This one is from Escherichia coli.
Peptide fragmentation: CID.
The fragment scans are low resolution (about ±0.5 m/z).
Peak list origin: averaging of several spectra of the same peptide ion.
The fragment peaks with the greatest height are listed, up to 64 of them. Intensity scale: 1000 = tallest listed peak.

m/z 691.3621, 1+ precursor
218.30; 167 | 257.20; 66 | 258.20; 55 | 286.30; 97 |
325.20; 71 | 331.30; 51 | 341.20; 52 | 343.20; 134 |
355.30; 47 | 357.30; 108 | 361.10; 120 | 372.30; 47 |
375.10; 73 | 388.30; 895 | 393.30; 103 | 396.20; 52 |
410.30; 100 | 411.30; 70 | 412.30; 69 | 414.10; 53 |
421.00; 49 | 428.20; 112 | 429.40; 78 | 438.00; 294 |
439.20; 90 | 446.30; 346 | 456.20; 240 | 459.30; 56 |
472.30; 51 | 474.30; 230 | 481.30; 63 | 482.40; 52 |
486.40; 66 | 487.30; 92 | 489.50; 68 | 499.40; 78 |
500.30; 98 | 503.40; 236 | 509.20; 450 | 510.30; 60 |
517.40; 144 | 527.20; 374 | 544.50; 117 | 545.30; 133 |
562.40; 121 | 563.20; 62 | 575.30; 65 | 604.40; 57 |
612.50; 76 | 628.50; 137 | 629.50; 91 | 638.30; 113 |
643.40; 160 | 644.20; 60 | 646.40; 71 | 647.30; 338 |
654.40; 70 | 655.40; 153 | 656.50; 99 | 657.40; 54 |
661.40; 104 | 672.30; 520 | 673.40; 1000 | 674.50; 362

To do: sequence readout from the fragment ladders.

The precursor, m/z 691.3621 with charge state 1+, has neutral mass 690.355 Da.

From a start of water plus a proton (19.018), the y ions read from the C-terminal end:
y2 218.30: +199.28 = a gap that fits A + K/Q (order open)
y4 388.30: +170.00 = a gap that fits A + V, or G + L/I (order open)
y5 503.40: +115.10 = D
Intact peptide (MH+) less the final y ion: 187.96 = a gap that fits G + M, or S + T (order open)

b series (read from the N-terminus; start 1.007, a proton):
b(n) 361.10: +360.09 = residues not identified by this step
b(n) 474.30: +113.20 = L/I
b(n) 545.30: +71.00 = A
From: last b ion; to: whole peptide (MH+ - H2O); difference: 128.05 = K/Q

Between the cleavages of b 361.10 and y 388.30, by the precursor mass: 57.03 = G

What the steps support is <gap 187.96>DGLA(K/Q); they leave the rest open. Mass does not tell L from I, so L stands for either.

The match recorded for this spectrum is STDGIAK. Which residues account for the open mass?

187.96: ST, 188.080 by calculation
Total: 690.355 Da calculated, 690.355 Da from the precursor.

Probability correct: 99%
Peak labels:
  218.30 y2
  343.20 b4-H2O
  361.10 b4
  388.30 y4
  446.30 a5
  456.20 b5-H2O
  474.30 b5
  503.40 y5
  517.40 a6
  527.20 b6-H2O
  545.30 b6
  673.40 p-H2O